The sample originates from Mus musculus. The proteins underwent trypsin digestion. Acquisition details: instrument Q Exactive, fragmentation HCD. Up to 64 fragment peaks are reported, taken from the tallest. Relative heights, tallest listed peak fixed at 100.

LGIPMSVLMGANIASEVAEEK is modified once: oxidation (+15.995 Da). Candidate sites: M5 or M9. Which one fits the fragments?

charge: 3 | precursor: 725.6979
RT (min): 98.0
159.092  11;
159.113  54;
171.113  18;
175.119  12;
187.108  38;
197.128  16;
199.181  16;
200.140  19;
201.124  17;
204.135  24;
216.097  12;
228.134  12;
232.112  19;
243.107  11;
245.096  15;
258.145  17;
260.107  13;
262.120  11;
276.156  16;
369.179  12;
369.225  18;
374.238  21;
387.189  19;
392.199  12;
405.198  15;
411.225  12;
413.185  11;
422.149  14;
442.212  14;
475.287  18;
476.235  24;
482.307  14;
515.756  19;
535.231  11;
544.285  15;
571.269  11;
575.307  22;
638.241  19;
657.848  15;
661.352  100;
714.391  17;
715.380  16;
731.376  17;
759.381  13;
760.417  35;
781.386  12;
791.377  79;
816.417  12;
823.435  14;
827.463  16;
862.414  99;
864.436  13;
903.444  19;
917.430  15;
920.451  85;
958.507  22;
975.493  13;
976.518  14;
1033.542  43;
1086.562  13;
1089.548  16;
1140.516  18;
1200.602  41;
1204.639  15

The ion evidence from b7 at 714.391, y14++ at 731.376 and b8 at 827.463 matches a modified M5 and not a modification on M9. The modified site is M5, giving LGIPM[Oxidation]SVLMGANIASEVAEEK.

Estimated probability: 90%
Annotation:
- b2, 171.113
- internal GAN, 243.107
- y2-H2O, 258.145
- internal MGA, 260.107
- y2, 276.156
- y3-H2O, 387.189
- y3, 405.198
- y4, 476.235
- y5, 575.307
- b7, 714.391
- y14++, 731.376
- y7, 791.377
- b8, 827.463
- y8, 862.414
- b9, 958.507
- y9, 975.493
- b11, 1086.562
- y10, 1089.548
- b12, 1200.602